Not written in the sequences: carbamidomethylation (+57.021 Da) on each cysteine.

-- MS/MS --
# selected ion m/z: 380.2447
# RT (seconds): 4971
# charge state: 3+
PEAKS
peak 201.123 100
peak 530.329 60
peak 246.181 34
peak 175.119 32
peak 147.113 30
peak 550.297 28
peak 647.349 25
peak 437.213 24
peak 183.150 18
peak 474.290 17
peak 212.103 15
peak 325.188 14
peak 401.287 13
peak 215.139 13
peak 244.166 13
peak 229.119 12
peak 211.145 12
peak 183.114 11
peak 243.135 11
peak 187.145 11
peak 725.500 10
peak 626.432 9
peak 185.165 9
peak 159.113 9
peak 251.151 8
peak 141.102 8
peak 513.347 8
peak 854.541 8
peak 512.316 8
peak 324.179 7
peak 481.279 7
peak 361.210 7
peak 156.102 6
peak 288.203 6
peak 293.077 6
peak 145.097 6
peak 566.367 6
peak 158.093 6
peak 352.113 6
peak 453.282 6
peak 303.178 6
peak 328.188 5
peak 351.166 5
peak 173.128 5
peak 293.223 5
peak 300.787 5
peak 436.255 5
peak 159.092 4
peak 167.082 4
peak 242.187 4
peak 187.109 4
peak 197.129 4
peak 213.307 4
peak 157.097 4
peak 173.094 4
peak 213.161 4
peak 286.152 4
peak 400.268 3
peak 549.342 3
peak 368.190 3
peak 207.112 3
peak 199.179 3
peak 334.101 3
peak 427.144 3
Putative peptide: LKPNLVLDVK
ID confidence: secure, 99%
Lower-ranked matches: n/a
Elemental formula: C53H95N13O14; Theoretical neutral mass: 1137.7121 Da; Matched intensity: 15%; Cleavages seen: 7 of 9; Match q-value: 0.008; Protein match: Crystallin beta-gamma domain containing 1 (Crybg1, D3ZD79); Neutral mass: 1137.712 Da
Ion assignments: {"147.113": "y1", "242.187": "b2", "246.181": "y2", "361.210": "y3", "436.255": "b4-NH3", "453.282": "b4", "474.290": "y4", "549.342": "b5-NH3", "566.367": "b5"}

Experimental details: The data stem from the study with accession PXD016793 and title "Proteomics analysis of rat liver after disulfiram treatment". Sample species: Rattus norvegicus. Digestion enzyme: trypsin. Acquisition details: instrument Q Exactive, fragmentation HCD.